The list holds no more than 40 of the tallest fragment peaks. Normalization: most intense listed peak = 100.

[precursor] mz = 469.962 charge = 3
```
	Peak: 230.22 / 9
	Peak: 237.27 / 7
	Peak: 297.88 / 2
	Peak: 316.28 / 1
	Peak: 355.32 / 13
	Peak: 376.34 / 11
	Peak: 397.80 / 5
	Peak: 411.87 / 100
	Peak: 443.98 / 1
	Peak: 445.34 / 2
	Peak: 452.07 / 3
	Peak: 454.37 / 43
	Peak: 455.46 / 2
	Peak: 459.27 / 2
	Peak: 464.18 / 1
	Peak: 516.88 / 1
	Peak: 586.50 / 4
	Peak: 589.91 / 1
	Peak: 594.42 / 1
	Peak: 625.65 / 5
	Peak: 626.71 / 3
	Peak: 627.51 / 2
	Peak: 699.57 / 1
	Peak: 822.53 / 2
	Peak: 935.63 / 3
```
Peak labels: 376.34 [y1+ +K[+229.1629]], 237.27 [y2++ +P], 586.50 [y3+ +I], 699.57 [y4+ +L], 594.42 [b3+ +[+229.1629]-NIH], 297.88 [b3++], 355.32 [b4++ +D], 822.53 [b5+ +L], 411.87 [b5++], 935.63 [b6+ +I]
First choice: [+229.1629]-NIHDLIPK[+229.1629] - high
Mods: a TMT 6/10/11-plex tag on the N-terminus and a TMT 6/10/11-plex tag on K8
Chemical formula: C59[13C]8H112N14[15N]2O16
Calculated mass: 1406.8651 Da
Share of listed intensity explained: 64%
Cleavages seen: 5 of 7
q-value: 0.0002
From protein: DIS3-like exonuclease 1 (DIS3L, Q8TF46)
Organism: Homo sapiens
Neutral mass: 1406.864 Da

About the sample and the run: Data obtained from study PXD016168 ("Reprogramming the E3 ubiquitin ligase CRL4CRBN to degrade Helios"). Derived from Homo sapiens. Conditions of this sample: run type: fraction series; strain: Jurkat; material: cells; health: T-cell acute lymphoblastic leukemia cell line; time: 4 hours; tmt channels: vehicle (DMSO) x3, ALV1 1 µM, ALV2 1 µM; fraction: 20. Proteins were cut into peptides with trypsin. Tandem mass spectra were obtained on Orbitrap Fusion Lumos by means of CID fragmentation. MS2 resolution: low (0.5 m/z tolerance).